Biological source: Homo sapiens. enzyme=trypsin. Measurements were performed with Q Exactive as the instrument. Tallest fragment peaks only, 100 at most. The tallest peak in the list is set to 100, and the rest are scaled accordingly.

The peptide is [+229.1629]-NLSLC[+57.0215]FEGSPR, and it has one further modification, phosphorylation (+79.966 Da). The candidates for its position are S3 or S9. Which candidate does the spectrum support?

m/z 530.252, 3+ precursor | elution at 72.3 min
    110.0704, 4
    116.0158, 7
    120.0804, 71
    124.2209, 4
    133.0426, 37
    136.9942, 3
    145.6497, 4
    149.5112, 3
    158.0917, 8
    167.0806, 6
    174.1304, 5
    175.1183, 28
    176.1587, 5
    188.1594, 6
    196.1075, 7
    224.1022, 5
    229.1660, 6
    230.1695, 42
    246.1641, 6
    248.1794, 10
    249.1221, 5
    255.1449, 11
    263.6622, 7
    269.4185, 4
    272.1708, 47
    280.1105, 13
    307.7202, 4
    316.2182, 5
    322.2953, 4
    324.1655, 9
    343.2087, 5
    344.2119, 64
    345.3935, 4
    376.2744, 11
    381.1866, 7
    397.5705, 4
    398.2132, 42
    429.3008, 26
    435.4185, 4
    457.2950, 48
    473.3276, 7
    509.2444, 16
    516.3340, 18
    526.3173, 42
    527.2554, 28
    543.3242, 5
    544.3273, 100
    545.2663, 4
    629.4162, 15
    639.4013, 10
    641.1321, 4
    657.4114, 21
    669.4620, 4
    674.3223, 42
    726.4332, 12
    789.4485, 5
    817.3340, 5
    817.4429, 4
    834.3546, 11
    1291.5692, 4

So it is S9: [+229.1629]-NLSLC[+57.0215]FEGS[+79.9663]PR. Take b3 at 544.3273, b4 at 657.4114 and b5 at 817.4429: this evidence fits S9 and not S3.

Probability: 99%
Ions assigned:
120.0804	F immonium
133.0426	C(cam) immonium
158.0917	y1-17
175.1183	y1
230.1695	tag ion
255.1449	y2-17
272.1708	y2
316.2182	a1
344.2119	b1
398.2132	y4-98
429.3008	a2
457.2950	b2
516.3340	a3
526.3173	b3-18
527.2554	y5-98
544.3273	b3
629.4162	a4
639.4013	b4-18
657.4114	b4
674.3223	y6-98
789.4485	a5
817.4429	b5
834.3546	y7-98